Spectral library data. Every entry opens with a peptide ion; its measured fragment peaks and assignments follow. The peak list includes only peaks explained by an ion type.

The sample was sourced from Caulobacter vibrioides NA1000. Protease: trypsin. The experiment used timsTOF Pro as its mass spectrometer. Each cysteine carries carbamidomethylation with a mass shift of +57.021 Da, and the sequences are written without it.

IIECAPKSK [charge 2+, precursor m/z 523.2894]
[819.403,1000] (y7)
[459.293,478] (y4)
[530.333,189] (y5)
[932.490,178] (y8)
[690.362,161] (y6)
[801.391,91] (y7-H2O)
[410.205,56] (y7^2+)
[684.344,48] (b6)
[442.266,34] (y4-NH3)
[265.667,33] (y5^2+)
[356.216,32] (b3)
[362.242,32] (y3)
[401.699,30] (y7-NH3^2+)
[457.738,27] (y8-H2O^2+)
[407.222,26] (b7^2+ M+1)
[406.720,26] (b7^2+)
[297.191,24] (int APK)
[656.348,23] (a6)
[328.224,20] (a3)
P(correct): 0.99

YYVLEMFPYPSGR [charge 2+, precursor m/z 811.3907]
[676.342,1000] (y6)
[823.411,515] (y7)
[299.138,402] (a2)
[327.134,350] (b2)
[426.204,338] (b3)
[1083.492,299] (y9)
[954.447,289] (y8)
[416.227,250] (y4)
[1196.572,206] (y10)
[668.326,202] (b5)
[799.366,174] (b6)
[1295.652,140] (y11)
[579.292,129] (y5)
[640.331,104] (a5)
[918.440,74] (a7)
[539.288,70] (b4)
[1621.773,69] (prec)
[505.266,65] (int YVLE)
[946.424,54] (b7)
[511.292,50] (a4)
[781.374,42] (b6-H2O)
[473.240,24] (int VLEM)
[659.314,23] (y6-NH3)
[408.159,20] (int EMF)
[806.385,19] (y7-NH3)
[521.246,16] (int LEMF)
[650.316,16] (b5-H2O)
[342.201,14] (int VLE)
[399.206,13] (y4-NH3)
[648.330,13] (y11^2+)
[1206.558,13] (b9)
[302.142,12] (y3-NH3)
[408.194,12] (b3-H2O)
[213.161,12] (int VL)
P(correct): 0.99

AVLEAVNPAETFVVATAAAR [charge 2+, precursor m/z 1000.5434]
[583.347,1000] (b6)
[2000.079,812] (prec)
[484.278,566] (b5)
[697.384,458] (b7)
[314.170,333] (int LEA)
[659.383,319] (y7)
[680.370,256] (b7-NH3)
[992.034,256] (prec-NH3^2+)
[1417.738,243] (y14)
[555.346,215] (a6)
[679.372,215] (b7-H2O)
[1304.709,214] (y13 M+1)
[794.437,170] (b8)
[371.197,155] (y4-NH3)
[1303.712,145] (y13)
[758.455,117] (y8)
[1006.562,110] (y10)
[489.280,92] (y5)
[1135.605,83] (y11)
[1511.800,80] (b15)
[1206.644,75] (y12)
[709.369,73] (y14^2+)
[284.192,67] (b3)
[317.189,56] (y3)
[466.272,55] (b5-H2O)
[565.328,55] (b6-H2O)
[560.316,52] (y6)
P(correct): 0.99